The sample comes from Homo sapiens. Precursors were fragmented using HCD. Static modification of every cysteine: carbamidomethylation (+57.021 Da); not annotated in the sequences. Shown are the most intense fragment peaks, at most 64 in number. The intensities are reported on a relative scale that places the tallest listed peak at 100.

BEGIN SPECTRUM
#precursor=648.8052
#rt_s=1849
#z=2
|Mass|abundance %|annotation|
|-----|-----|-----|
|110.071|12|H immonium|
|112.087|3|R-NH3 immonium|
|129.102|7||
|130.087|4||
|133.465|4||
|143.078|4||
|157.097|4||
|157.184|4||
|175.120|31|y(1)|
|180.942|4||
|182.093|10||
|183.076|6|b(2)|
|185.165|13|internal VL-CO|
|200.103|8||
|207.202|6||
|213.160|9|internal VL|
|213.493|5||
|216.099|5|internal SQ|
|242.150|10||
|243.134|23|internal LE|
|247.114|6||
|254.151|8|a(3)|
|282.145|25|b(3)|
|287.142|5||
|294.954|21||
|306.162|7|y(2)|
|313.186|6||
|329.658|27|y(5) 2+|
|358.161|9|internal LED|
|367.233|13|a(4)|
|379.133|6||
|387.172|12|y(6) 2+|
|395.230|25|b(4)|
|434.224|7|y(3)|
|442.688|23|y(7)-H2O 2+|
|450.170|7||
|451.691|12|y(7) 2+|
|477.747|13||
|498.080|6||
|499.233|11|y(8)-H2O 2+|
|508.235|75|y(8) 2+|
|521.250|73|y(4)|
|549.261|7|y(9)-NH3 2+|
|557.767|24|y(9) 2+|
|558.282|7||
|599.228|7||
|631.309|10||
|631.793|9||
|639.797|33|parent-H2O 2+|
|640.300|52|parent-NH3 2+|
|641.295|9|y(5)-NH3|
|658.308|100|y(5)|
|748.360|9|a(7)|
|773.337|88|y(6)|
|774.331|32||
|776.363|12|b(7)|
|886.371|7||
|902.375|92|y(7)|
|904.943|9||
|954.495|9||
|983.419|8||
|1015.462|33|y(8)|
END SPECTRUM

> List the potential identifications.
[-17.0265]-QAVLEDHSQMR
Confidence: 0.99